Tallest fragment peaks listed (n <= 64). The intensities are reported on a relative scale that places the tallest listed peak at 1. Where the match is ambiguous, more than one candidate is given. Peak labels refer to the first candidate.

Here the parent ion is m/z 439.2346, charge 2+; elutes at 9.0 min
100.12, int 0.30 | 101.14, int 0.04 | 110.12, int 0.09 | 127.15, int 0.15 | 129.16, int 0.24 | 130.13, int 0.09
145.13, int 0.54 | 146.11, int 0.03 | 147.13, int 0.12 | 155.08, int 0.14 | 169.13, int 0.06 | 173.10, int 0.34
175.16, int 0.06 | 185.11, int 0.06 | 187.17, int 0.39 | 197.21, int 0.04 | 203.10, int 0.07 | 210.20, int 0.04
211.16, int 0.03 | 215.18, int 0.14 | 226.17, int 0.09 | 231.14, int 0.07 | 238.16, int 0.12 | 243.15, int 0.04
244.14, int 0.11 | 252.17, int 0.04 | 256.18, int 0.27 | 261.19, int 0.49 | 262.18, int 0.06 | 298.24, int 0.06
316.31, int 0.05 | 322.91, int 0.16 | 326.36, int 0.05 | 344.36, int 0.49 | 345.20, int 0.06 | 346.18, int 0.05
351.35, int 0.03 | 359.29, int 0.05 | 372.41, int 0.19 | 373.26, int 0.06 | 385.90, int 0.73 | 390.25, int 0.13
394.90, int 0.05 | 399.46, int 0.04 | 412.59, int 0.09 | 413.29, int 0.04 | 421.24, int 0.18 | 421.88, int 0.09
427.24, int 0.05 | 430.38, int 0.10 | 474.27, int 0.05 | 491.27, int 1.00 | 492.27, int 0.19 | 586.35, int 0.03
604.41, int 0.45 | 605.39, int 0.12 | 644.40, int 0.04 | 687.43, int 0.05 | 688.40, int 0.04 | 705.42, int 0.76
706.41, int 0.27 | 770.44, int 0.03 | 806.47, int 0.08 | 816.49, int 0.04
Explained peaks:
147.13 → y1
261.19 → y2
390.25 → y3
491.27 → y4
604.41 → y5
705.42 → y6
806.47 → y7
173.10 → b2
129.16 → y1-H2O
243.15 → y2-H2O
244.14 → y2-NH3
474.27 → y4-NH3
586.35 → y5-H2O
687.43 → y6-H2O
155.08 → b2-H2O
256.18 → b3-H2O
145.13 → a2
359.29 → a4
430.38 → precursor-H2O++
492.27 → y4 13C
605.39 → y5 13C
706.41 → y6 13C
Candidate peptides:
* ATTITENK - very high, 99%
Modifications: none | Share of listed intensity explained: 55% | Bonds covered: 7 of 7 | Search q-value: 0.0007 | Protein: Endo-1,4-beta-xylanase (Ccel_0750, B8I7X1) | Precursor neutral mass: 876.455 Da

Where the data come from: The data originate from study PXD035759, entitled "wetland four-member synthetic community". Sample conditions: organism: Ruminiclostridium cellulolyticum + Desulfovibrio vulgaris + Methanospirillum hungatei + Methanosaeta concilii; strain: H10 + Hildenborough + JF-1 + GP6; material: cells (quad-culture cell pellet); medium: modified VM medium with 10 g/L cellulose. Proteins were proteolysed with trypsin. Spectra were acquired by HCD fragmentation; the instrument was LTQ Orbitrap Elite. Expect fragment mass errors of up to 0.5 m/z.